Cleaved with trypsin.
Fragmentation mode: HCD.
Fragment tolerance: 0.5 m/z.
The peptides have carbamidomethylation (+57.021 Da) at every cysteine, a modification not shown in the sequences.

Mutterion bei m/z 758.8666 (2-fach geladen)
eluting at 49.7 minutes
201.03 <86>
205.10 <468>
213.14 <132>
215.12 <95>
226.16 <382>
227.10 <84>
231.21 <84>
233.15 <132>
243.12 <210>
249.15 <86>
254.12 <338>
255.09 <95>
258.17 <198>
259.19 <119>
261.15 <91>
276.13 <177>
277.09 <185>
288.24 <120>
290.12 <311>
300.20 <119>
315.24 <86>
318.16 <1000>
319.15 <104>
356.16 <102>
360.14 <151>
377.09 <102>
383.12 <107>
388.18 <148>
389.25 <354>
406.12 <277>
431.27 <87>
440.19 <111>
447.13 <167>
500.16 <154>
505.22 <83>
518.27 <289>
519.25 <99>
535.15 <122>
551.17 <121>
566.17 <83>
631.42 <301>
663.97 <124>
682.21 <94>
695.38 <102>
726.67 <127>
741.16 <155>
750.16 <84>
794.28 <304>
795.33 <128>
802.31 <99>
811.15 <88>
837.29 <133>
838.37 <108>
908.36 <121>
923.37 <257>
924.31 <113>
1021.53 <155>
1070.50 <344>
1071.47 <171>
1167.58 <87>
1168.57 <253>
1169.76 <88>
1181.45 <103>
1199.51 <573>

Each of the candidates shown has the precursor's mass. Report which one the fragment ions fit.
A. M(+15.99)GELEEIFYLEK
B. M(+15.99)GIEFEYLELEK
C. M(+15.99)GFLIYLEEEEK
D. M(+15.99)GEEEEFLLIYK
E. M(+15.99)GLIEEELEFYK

It is B, M(+15.99)GIEFEYLELEK. How many b and y ions does each candidate match? 5 for A, 11 for B, 3 for C, 1 for D and 4 for E.

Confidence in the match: high, 99%
Peak labels: 205.10 b2; 258.17 y2-H2O; 276.13 y2; 290.12 a3; 300.20 b3-H2O; 318.16 b3; 389.25 y3; 447.13 b4; 518.27 y4; 519.25 y4 M+1; 566.17 a5; 631.42 y5; 794.28 y6; 795.33 y6 M+1; 923.37 y7; 924.31 y7 M+1; 1070.50 y8; 1071.47 y8 M+1; 1199.51 y9